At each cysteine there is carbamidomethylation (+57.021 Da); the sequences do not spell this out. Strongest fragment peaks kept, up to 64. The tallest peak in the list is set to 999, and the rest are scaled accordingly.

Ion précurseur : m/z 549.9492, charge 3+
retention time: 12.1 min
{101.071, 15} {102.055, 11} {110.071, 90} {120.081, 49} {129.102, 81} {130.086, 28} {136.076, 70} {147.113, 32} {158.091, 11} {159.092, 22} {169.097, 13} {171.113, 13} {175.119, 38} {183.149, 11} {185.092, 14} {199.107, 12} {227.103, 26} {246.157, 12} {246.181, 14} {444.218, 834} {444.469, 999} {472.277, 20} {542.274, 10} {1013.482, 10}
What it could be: {"VPTTVHCDHLIEAR": "60%", "something unlisted": "40%"}
Neutral mass: 1646.826 Da
Ions assigned:
{101.071, 15}(?) {102.055, 11}(Imm-E) {110.071, 90}(Imm-H) {120.081, 49}(?) {129.102, 81}(?) {130.086, 28}(?) {136.076, 70}(?) {147.113, 32}(?) {158.091, 11}(y(1)-NH3+) {159.092, 22}(?) {169.097, 13}(?) {171.113, 13}(?) {175.119, 38}(y(1)+) {183.149, 11}(?) {185.092, 14}(?) {199.107, 12}(?) {227.103, 26}(?) {246.157, 12}(y(2)+) {246.181, 14}(?) {444.218, 834}(?) {444.469, 999}(?) {472.277, 20}(?) {542.274, 10}(?) {1013.482, 10}(y(8)+)

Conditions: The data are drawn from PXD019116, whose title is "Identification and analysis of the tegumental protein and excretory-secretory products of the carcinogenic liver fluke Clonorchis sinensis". The study covers Rattus norvegicus and Clonorchis sinensis. Proteins in urea lysis buffer were acetone precipitated, reduced, alkylated and trypsin digested, then desalted on Strata X SPE. NanoLC (EASY-nLC 1000, C18) coupled to an LTQ Orbitrap Elite, data-dependent top-20 HCD. The sample: time: adult stage. Protease: trypsin. Spectra were acquired on LTQ Orbitrap Elite.